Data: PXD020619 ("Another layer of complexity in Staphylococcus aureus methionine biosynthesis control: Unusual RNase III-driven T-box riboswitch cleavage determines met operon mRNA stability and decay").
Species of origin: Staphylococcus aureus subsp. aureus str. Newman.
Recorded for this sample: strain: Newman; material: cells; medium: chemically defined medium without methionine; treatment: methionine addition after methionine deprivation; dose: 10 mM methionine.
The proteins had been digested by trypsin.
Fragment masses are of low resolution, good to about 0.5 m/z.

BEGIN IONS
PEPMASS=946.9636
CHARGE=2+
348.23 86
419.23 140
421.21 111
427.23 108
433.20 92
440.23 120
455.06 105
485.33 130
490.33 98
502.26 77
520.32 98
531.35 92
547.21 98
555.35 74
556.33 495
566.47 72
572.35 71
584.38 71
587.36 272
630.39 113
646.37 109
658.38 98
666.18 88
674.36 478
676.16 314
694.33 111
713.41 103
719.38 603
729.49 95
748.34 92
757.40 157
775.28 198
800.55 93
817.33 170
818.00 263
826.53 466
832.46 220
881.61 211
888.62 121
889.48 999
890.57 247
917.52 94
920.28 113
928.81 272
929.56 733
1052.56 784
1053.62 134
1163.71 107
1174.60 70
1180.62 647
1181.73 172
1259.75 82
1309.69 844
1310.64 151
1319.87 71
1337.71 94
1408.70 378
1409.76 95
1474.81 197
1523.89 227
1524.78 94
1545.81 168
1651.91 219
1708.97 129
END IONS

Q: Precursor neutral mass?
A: 1891.913 Da, i.e. (m/z − 1.00728) × 2.

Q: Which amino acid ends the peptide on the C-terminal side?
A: Arginine, symbol R.

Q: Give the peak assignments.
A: {"889.48": "y_7", "1309.69": "y_10", "1052.56": "y_8", "1180.62": "y_9", "719.38": "y_5", "556.33": "y_4", "826.53": "y_13++", "1408.70": "y_11", "1523.89": "y_12", "832.46": "y_6", "1651.91": "y_13", "881.61": "y_14-H2O++", "1474.81": "b_12", "1181.73": "y_9 iso1", "1545.81": "b_13", "1310.64": "y_10 iso1", "419.23": "y_3", "1053.62": "y_8 iso1", "485.33": "b_4", "1708.97": "b_14", "646.37": "y_10-H2O++", "713.41": "b_6", "1409.76": "y_11 iso1", "1337.71": "b_11", "1524.78": "y_12 iso1", "348.23": "y_2", "566.47": "b_5-H2O", "584.38": "b_5", "1174.60": "b_10"}

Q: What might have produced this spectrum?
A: LQQDVEQYGLYHAYR(+10.01)
Confidence in the match: 0.99

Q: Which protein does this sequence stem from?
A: Ribonucleoside-diphosphate reductase (nrdE, A0A0H3KF30), residues 579 to 593.

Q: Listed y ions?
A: y2, y3, y4, y5, y6, y7, y8, y9, y10, y11, y12 and y13.

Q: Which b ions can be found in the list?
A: b4, b5, b6, b10, b11, b12, b13 and b14.

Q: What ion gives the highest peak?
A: You are looking at y_7 at m/z 889.48, which corresponds to the last 7 residues (GLYHAYR), charge 1+.